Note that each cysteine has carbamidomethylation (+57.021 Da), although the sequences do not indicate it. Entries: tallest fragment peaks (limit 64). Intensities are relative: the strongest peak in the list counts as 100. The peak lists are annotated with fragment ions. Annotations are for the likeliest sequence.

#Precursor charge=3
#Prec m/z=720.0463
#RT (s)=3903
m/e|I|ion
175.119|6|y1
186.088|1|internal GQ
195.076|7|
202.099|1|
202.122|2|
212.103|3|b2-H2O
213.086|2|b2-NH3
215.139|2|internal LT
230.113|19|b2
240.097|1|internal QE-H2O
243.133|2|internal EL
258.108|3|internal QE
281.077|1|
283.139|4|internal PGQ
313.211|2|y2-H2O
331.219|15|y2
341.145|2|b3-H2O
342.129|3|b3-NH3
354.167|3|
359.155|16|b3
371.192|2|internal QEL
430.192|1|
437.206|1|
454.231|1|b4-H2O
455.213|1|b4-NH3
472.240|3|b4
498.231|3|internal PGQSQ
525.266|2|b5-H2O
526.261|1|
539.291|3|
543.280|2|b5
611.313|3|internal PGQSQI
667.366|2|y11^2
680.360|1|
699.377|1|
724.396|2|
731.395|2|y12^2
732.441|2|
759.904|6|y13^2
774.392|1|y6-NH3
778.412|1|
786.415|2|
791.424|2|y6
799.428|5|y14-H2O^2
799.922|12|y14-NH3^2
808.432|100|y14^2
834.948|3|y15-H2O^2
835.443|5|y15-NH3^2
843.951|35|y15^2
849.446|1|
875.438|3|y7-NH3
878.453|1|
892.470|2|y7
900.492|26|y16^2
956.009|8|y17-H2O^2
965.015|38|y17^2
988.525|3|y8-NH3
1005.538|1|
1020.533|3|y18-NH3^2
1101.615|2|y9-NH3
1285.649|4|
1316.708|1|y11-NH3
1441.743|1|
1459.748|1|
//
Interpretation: TQELAPGQSQILTMTIDRR
Chance of being right: 99%
Formula: C90H156N28O31S; Theoretical neutral mass: 2157.1212 Da; Precursor mass error: -1.9 ppm; Cleavages seen: 11 of 18; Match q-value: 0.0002; Measured neutral mass: 2157.117 Da; Order not fixed by the main ion series: T1-Q2, S9-L12, M14-D17

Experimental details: This one is from Segatella baroniae B14. Experimental condition: strain: B14; material: cells; medium: M2-B. Proteolysis: trypsin. These are HCD spectra acquired on Q Exactive HF.